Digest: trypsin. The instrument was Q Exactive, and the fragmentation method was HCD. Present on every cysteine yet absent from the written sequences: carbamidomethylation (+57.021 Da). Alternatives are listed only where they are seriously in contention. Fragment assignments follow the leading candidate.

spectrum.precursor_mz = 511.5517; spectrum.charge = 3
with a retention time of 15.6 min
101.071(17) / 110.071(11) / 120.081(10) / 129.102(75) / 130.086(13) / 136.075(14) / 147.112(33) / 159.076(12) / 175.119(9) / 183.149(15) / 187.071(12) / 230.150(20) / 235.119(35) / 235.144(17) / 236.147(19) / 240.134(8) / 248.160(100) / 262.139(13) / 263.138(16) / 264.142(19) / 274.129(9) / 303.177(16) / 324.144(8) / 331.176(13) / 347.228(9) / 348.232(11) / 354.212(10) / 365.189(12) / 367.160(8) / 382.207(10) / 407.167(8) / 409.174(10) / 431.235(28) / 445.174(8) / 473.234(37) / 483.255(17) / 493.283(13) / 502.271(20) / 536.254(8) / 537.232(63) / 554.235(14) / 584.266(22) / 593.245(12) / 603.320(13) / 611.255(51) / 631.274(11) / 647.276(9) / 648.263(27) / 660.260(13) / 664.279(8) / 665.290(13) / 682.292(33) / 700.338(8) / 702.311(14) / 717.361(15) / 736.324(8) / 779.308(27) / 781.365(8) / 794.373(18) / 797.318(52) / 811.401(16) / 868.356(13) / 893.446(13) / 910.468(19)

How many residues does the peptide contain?
15 residues in total.

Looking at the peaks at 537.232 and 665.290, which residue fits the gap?
The match is glutamine (Q): gap 128.058, residue mass 128.059.

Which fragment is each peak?
ion	m/z
y1	147.112
y2	262.139
y3	409.174
y5	537.232
y6	665.290
y7	736.324
b2	235.119
b4	407.167
b5	554.235
b6	611.255
b7	682.292
b8	797.318
b9	868.356
y1-H2O	129.102
y1-NH3	130.086
y5-CH4SO	473.234
y6-NH3	648.263
b3-H2O	274.129
b6-H2O	593.245
b7-H2O	664.279
b8-H2O	779.308
a3	264.142
immonium Q	101.071
immonium H	110.071
immonium F	120.081

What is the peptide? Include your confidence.
1. HPGDFGADAQGAM[Oxidation]N[Deamidated]K	99%